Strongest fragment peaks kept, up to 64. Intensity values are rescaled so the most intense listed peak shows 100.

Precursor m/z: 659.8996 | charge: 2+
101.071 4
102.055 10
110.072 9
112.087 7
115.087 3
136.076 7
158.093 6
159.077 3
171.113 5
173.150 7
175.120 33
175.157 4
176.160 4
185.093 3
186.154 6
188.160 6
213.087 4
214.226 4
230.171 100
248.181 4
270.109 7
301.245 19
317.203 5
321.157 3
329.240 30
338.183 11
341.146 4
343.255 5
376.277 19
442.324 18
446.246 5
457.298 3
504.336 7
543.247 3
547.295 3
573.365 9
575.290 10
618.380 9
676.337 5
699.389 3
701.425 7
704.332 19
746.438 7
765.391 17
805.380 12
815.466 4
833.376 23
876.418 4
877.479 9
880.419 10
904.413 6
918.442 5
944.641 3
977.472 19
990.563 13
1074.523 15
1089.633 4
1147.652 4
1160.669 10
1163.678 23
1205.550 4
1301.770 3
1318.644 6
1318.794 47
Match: [TMT6plex]-VLMQNQK[TMT6plex]
How sure: almost certain, 99%
Modifications: a TMT 6/10/11-plex tag on the N-terminus and a TMT 6/10/11-plex tag on K7 | Calculated monoisotopic mass: 1317.7844 Da | Error: +0.2 ppm | Explained intensity: 44% | Backbone bonds with an ion: 6 of 6 | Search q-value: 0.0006 | Source protein: Proliferation marker protein Ki-67 (MKI67, P46013) | Order not fixed by the main ion series: none
Ion assignments:
230.171 → tag ion
1318.794 → precursor
329.240 → b1
376.277 → y1
301.245 → a1
442.324 → b2
990.563 → y6
573.365 → b3
877.479 → y5
618.380 → y3
504.336 → y2
701.425 → b4
746.438 → y4
101.071 → imm(Q)
815.466 → b5

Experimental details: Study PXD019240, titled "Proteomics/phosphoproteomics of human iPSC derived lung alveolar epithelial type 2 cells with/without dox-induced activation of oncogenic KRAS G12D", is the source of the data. In terms of species, the sample is from Homo sapiens. Conditions of this sample: strain: iPSC line with NKX2-1 GFP and SFTPC tdTomato reporters; material: iPSC-derived alveolar epithelial type 2 cells; genotype: doxycycline-inducible KRAS G12D in AAVS1; extract: whole proteome; tmt mix: doxycycline vs vehicle. Protein cleavage by trypsin. Instrument of acquisition: Q Exactive HF-X. Fragment m/z values are singly charged equivalents where a charge could be assigned, and as recorded otherwise.